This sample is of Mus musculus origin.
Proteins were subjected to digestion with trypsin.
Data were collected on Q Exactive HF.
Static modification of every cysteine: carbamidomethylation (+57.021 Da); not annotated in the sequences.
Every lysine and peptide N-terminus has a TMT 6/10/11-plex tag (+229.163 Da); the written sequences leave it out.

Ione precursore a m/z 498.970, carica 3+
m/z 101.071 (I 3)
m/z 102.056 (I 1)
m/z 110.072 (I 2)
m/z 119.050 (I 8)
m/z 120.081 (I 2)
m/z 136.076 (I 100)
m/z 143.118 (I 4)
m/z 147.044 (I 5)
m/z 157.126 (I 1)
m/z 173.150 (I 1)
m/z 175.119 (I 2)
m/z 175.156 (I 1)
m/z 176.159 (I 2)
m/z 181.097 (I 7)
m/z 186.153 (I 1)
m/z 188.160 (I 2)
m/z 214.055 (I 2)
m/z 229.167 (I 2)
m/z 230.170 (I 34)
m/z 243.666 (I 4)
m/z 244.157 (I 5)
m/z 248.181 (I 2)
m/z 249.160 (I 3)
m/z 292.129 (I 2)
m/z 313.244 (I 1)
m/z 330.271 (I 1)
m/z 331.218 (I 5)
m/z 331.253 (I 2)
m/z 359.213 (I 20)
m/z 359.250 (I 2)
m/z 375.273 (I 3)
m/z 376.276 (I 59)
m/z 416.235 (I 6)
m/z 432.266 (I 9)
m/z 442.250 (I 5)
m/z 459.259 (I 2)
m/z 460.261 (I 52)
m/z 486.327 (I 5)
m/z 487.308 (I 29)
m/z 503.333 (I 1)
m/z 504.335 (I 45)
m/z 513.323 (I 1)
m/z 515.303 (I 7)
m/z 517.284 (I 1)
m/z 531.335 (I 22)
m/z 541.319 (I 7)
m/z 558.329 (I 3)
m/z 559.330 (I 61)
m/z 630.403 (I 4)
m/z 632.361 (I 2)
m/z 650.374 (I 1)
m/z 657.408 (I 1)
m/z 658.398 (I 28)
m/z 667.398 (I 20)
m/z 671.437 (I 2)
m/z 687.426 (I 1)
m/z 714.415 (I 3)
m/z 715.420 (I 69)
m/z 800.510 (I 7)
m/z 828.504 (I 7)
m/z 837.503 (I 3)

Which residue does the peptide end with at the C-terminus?
Lysine, i.e. K.

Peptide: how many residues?
The peptide is 9 residues long.

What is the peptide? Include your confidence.
- ETVVGLYQK, 0.99

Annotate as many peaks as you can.
101.071 immonium Q | 102.056 immonium E | 136.076 immonium Y | 230.170 cleaved tag | 244.157 y2-17^2 | 292.129 int YQ | 331.218 a1 | 359.213 b1 | 359.250 y1-17 | 376.276 y1 | 432.266 a2 | 442.250 b2-18 | 460.261 b2 | 486.327 y2-18 | 487.308 y2-17 | 504.335 y2 | 531.335 a3 | 541.319 b3-18 | 559.330 b3 | 630.403 a4 | 650.374 y3-17 | 658.398 b4 | 667.398 y3 | 687.426 a5 | 715.420 b5 | 800.510 a6 | 828.504 b6 | 837.503 y5